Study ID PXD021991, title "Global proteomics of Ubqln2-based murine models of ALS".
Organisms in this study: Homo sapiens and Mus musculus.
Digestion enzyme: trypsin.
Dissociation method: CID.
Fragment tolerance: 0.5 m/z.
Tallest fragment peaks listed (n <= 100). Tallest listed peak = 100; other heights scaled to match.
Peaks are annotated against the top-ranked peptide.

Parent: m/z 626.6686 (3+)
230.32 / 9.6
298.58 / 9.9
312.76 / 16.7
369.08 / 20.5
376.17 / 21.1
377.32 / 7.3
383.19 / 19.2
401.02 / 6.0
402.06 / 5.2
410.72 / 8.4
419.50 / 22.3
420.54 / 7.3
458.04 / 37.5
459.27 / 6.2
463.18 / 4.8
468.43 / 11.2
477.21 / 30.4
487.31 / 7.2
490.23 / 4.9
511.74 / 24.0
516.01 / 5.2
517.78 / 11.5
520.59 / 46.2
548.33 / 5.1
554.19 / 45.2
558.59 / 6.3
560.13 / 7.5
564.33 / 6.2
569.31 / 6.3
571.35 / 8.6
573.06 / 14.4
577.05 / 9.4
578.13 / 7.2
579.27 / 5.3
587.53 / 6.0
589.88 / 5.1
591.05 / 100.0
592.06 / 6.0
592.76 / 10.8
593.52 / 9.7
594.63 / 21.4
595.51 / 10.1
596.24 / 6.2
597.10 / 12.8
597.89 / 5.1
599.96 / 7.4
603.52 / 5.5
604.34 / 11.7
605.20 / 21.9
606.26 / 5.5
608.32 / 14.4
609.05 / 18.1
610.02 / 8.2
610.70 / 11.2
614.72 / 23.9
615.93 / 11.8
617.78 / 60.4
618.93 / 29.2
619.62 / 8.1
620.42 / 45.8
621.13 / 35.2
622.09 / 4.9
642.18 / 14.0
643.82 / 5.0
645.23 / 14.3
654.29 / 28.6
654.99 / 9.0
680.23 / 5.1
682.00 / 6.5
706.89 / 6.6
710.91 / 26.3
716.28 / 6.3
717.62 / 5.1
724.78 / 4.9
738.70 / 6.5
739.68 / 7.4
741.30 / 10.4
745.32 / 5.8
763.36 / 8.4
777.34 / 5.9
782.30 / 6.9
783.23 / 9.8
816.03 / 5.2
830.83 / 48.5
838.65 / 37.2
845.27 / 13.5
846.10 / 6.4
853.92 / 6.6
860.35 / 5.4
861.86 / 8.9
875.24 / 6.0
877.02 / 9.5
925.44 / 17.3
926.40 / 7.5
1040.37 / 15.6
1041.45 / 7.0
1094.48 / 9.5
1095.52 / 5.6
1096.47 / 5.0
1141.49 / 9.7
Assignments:
401.02	y_3
458.04	y_4
642.18	y_6
741.30	y_7
925.44	y_9
463.18	y_9²⁺
1141.49	y_11
487.31	b_2
312.76	b_3²⁺
369.08	b_4²⁺
477.21	b_6²⁺
569.31	b_8²⁺
654.29	b_10²⁺
710.91	b_11²⁺
383.19	y_3-H2O
554.19	y_5-NH3
645.23	b_10-H2O²⁺
596.24	a_3
419.50	y_8²⁺ or b_5²⁺
511.74	b_7-H2O²⁺ or y_10-H2O²⁺
520.59	y_10²⁺ or b_7²⁺
571.35	y_5 or y_11²⁺
838.65	y_8 or b_5
1040.37	y_10 or b_7
926.40	y_9+i
Candidate sequences:
  [+229.1629]-QEHLTDSPVALGPER | confident, 99%
Mods: a TMT 6/10/11-plex tag on the N-terminus | Calculated mass: 1876.9846 Da | Error: -0.3 ppm | Bond coverage: 9 of 14 | Protein's organism: Mus musculus | Order taken from the database: Q1-E2, T5-D6, S7-P8, P13-R15